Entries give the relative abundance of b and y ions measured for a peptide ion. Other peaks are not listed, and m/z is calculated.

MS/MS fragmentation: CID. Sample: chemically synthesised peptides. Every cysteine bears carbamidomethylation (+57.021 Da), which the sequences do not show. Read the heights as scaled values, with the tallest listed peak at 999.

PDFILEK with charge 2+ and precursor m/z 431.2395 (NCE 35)
147.113 ... 100 (y1)
213.087 ... 410 (b2)
276.155 ... 90 (y2)
360.155 ... 210 (b3)
389.239 ... 230 (y3)
473.239 ... 120 (b4)
502.324 ... 200 (y4)
586.324 ... 90 (b5)
649.392 ... 999 (y5)
715.366 ... 110 (b6)
764.419 ... 649 (y6)

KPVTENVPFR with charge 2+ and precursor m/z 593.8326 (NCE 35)
175.119 ... 30 (y1)
226.155 ... 90 (b2)
316.679 ... 20 (y5++)
322.187 ... 30 (y2)
325.223 ... 50 (b3)
335.182 ... 20 (b6++)
381.201 ... 20 (y6++)
384.716 ... 10 (b7++)
419.240 ... 639 (y3)
426.271 ... 40 (b4)
431.725 ... 20 (y7++)
433.243 ... 20 (b8++)
481.259 ... 80 (y8++)
506.777 ... 30 (b9++)
518.309 ... 110 (y4)
529.785 ... 999 (y9++)
555.314 ... 100 (b5)
632.352 ... 190 (y5)
669.357 ... 30 (b6)
761.394 ... 170 (y6)
768.425 ... 170 (b7)
862.442 ... 719 (y7)
865.478 ... 10 (b8)
961.510 ... 360 (y8)
1012.546 ... 50 (b9)
1058.563 ... 689 (y9)

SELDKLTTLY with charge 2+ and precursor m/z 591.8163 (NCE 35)
182.081 ... 310 (y1)
217.082 ... 260 (b2)
295.165 ... 200 (y2)
330.166 ... 90 (b3)
369.723 ... 10 (y6++)
394.213 ... 10 (b7++)
396.213 ... 210 (y3)
427.237 ... 30 (y7++)
445.193 ... 230 (b4)
483.779 ... 60 (y8++)
497.261 ... 100 (y4)
501.279 ... 639 (b9++)
548.300 ... 50 (y9++)
573.288 ... 679 (b5)
610.345 ... 50 (y5)
686.372 ... 110 (b6)
738.440 ... 80 (y6)
787.420 ... 320 (b7)
853.467 ... 270 (y7)
888.467 ... 390 (b8)
966.551 ... 519 (y8)
1001.551 ... 999 (b9)

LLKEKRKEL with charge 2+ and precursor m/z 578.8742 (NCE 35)
227.175 ... 30 (b2)
242.660 ... 40 (b4++)
261.145 ... 20 (y2)
355.270 ... 40 (b3)
389.239 ... 50 (y3)
448.806 ... 290 (b7++)
465.790 ... 999 (y7++)
484.313 ... 140 (b4)
513.327 ... 430 (b8++)
522.332 ... 919 (y8++)
545.341 ... 90 (y4)
612.408 ... 40 (b5)
673.436 ... 300 (y5)
768.509 ... 70 (b6)
802.478 ... 430 (y6)
896.604 ... 80 (b7)
930.573 ... 200 (y7)
1043.657 ... 20 (y8)

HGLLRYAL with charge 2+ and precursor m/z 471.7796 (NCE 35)
195.088 ... 280 (b2)
203.139 ... 10 (y2)
211.132 ... 40 (b4++)
261.655 ... 10 (y4++)
289.182 ... 70 (b5++)
308.172 ... 120 (b3)
366.202 ... 50 (y3)
370.714 ... 80 (b6++)
406.232 ... 539 (b7++)
421.256 ... 70 (b4)
522.303 ... 110 (y4)
577.357 ... 40 (b5)
635.388 ... 410 (y5)
748.472 ... 420 (y6)
805.493 ... 999 (y7)
811.457 ... 60 (b7)

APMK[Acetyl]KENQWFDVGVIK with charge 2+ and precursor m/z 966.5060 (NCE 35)
300.138 ... 20 (b3)
359.265 ... 40 (y3)
416.287 ... 360 (y4)
470.243 ... 300 (b4)
515.355 ... 999 (y5)
578.284 ... 10 (b9++)
598.338 ... 250 (b5)
603.319 ... 20 (y10++)
630.382 ... 280 (y6)
651.819 ... 10 (b10++)
709.332 ... 260 (b11++)
727.381 ... 200 (b6)
731.888 ... 70 (y12++)
758.866 ... 110 (b12++)
777.451 ... 320 (y7)
787.377 ... 220 (b13++)
816.941 ... 979 (y13++)
836.911 ... 370 (b14++)
841.424 ... 200 (b7)
882.461 ... 579 (y14++)
893.453 ... 220 (b15++)
930.987 ... 380 (y15++)
969.482 ... 30 (b8)
1091.588 ... 120 (y9)
1155.562 ... 230 (b9)
1205.631 ... 440 (y10)
1302.630 ... 240 (b10)
1334.674 ... 649 (y11)
1417.657 ... 819 (b11)
1462.769 ... 400 (y12)
1516.725 ... 320 (b12)
1573.747 ... 50 (b13)
1632.874 ... 80 (y13)
1672.815 ... 150 (b14)
1763.915 ... 50 (y14)
1785.899 ... 20 (b15)

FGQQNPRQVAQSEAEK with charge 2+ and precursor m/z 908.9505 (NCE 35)
276.155 ... 60 (y2)
333.156 ... 90 (b3)
347.193 ... 290 (y3)
431.219 ... 20 (y8++)
461.214 ... 120 (b4)
476.235 ... 100 (y4)
478.738 ... 50 (b8++)
528.273 ... 60 (b9++)
563.267 ... 559 (y5)
563.791 ... 100 (b10++)
573.299 ... 20 (y10++)
575.257 ... 170 (b5)
621.826 ... 50 (y11++)
627.821 ... 90 (b11++)
671.337 ... 100 (b12++)
672.310 ... 40 (b6)
678.847 ... 100 (y12++)
691.326 ... 210 (y6)
735.858 ... 310 (b13++)
742.876 ... 340 (y13++)
762.363 ... 919 (y7)
771.376 ... 270 (b14++)
806.906 ... 150 (y14++)
828.411 ... 410 (b7)
835.416 ... 629 (y15++)
861.431 ... 240 (y8)
956.470 ... 260 (b8)
989.490 ... 110 (y9)
1055.538 ... 879 (b9)
1126.575 ... 829 (b10)
1145.591 ... 60 (y10)
1242.644 ... 979 (y11)
1254.634 ... 999 (b11)
1341.666 ... 230 (b12)
1356.687 ... 300 (y12)
1470.708 ... 809 (b13)
1484.745 ... 30 (y13)
1541.745 ... 360 (b14)
1670.788 ... 320 (b15)

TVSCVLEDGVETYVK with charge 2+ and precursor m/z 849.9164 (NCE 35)
246.181 ... 20 (y2)
409.245 ... 150 (y3)
448.186 ... 20 (b4)
510.292 ... 330 (y4)
547.254 ... 120 (b5)
626.327 ... 10 (y11++)
639.335 ... 490 (y5)
660.339 ... 110 (b6)
706.342 ... 90 (y12++)
738.403 ... 100 (y6)
749.858 ... 679 (y13++)
789.381 ... 120 (b7)
795.425 ... 470 (y7)
799.393 ... 20 (y14++)
904.408 ... 210 (b8)
910.452 ... 699 (y8)
961.430 ... 40 (b9)
1039.494 ... 909 (y9)
1060.498 ... 160 (b10)
1152.578 ... 999 (y10)
1189.541 ... 210 (b11)
1251.647 ... 270 (y11)
1290.588 ... 130 (b12)
1411.677 ... 100 (y12)
1453.651 ... 60 (b13)
1498.709 ... 230 (y13)
1552.720 ... 130 (b14)

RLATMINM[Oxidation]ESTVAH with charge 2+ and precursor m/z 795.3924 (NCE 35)
227.114 ... 50 (y2)
270.192 ... 20 (b2)
326.182 ... 60 (y3)
341.230 ... 40 (b3)
395.674 ... 30 (y7++)
427.230 ... 50 (y4)
442.277 ... 30 (b4)
474.244 ... 20 (b8++)
509.237 ... 20 (y9++)
514.262 ... 110 (y5)
538.765 ... 110 (b9++)
573.318 ... 140 (b5)
574.757 ... 40 (y10++)
582.281 ... 60 (b10++)
625.281 ... 60 (y11++)
632.805 ... 60 (b11++)
643.305 ... 80 (y6)
660.800 ... 40 (y12++)
682.339 ... 70 (b12++)
686.402 ... 280 (b6)
717.858 ... 180 (b13++)
800.445 ... 30 (b7)
904.383 ... 110 (y8)
947.480 ... 40 (b8)
1017.467 ... 30 (y9)
1076.523 ... 220 (b9)
1148.507 ... 40 (y10)
1163.555 ... 90 (b10)
1249.555 ... 50 (y11)
1264.602 ... 130 (b11)
1320.592 ... 30 (y12)
1363.671 ... 450 (b12)
1433.676 ... 40 (y13)
1434.708 ... 999 (b13)

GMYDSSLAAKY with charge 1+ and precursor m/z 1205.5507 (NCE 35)
352.133 ... 24 (b3)
381.213 ... 85 (y3)
452.250 ... 341 (y4)
467.159 ... 195 (b4)
554.192 ... 195 (b5)
565.334 ... 231 (y5)
641.224 ... 85 (b6)
652.366 ... 158 (y6)
739.398 ... 743 (y7)
754.308 ... 280 (b7)
825.345 ... 585 (b8)
854.425 ... 134 (y8)
896.382 ... 999 (b9)
1017.489 ... 207 (y9)
1024.477 ... 268 (b10)

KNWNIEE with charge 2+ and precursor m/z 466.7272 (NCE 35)
148.060 ... 220 (y1)
243.145 ... 30 (b2)
277.103 ... 280 (y2)
328.679 ... 40 (b5++)
390.187 ... 70 (y3)
393.201 ... 280 (b6++)
429.224 ... 70 (b3)
504.230 ... 60 (y4)
543.267 ... 100 (b4)
656.352 ... 809 (b5)
690.309 ... 30 (y5)
785.394 ... 999 (b6)

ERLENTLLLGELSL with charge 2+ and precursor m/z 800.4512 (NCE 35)
286.151 ... 20 (b2)
332.218 ... 110 (y3)
399.235 ... 30 (b3)
461.261 ... 30 (y4)
485.272 ... 10 (b8++)
518.282 ... 290 (y5)
528.278 ... 70 (b4)
541.814 ... 60 (b9++)
570.325 ... 70 (b10++)
631.366 ... 410 (y6)
634.846 ... 360 (b11++)
642.321 ... 90 (b5)
691.388 ... 559 (b12++)
734.904 ... 460 (b13++)
735.930 ... 390 (y13++)
743.368 ... 140 (b6)
744.450 ... 529 (y7)
856.452 ... 390 (b7)
857.534 ... 210 (y8)
958.582 ... 60 (y9)
969.536 ... 619 (b8)
1072.625 ... 30 (y10)
1082.620 ... 999 (b9)
1139.642 ... 120 (b10)
1201.667 ... 20 (y11)
1268.684 ... 330 (b11)
1314.751 ... 80 (y12)
1381.769 ... 110 (b12)

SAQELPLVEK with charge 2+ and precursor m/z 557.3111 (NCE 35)
276.155 ... 70 (y2)
287.135 ... 50 (b3)
375.224 ... 30 (y3)
416.178 ... 130 (b4)
478.277 ... 999 (y8++)
488.308 ... 10 (y4)
513.795 ... 30 (y9++)
529.262 ... 310 (b5)
585.361 ... 579 (y5)
698.445 ... 270 (y6)
739.398 ... 30 (b7)
827.487 ... 400 (y7)
838.467 ... 100 (b8)
955.546 ... 70 (y8)
967.509 ... 40 (b9)

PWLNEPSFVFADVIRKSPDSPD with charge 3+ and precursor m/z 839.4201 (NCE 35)
284.139 ... 90 (b2)
318.130 ... 20 (y3)
373.172 ... 20 (y7++)
397.223 ... 60 (b3)
507.764 ... 20 (y9++)
511.266 ... 50 (b4)
530.209 ... 50 (y5)
557.299 ... 30 (y10++)
614.812 ... 20 (y11++)
617.241 ... 40 (y6)
640.309 ... 80 (b5)
650.331 ... 20 (y12++)
723.865 ... 70 (y13++)
737.362 ... 90 (b6)
745.336 ... 100 (y7)
773.399 ... 210 (y14++)
824.394 ... 80 (b7)
846.933 ... 20 (y15++)
886.462 ... 20 (b15++)
890.449 ... 30 (y16++)
901.437 ... 50 (y8)
938.976 ... 899 (y17++)
950.509 ... 80 (b16++)
971.462 ... 30 (b8)
994.025 ... 50 (b17++)
1003.497 ... 90 (y18++)
1014.521 ... 30 (y9)
1042.552 ... 60 (b18++)
1060.518 ... 629 (y19++)
1070.531 ... 20 (b9)
1100.065 ... 60 (b19++)
1113.590 ... 30 (y10)
1117.060 ... 999 (y20++)
1143.581 ... 70 (b20++)
1210.100 ... 40 (y21++)
1228.617 ... 10 (y11)
1299.654 ... 10 (y12)
1403.663 ... 30 (b12)
1446.722 ... 20 (y13)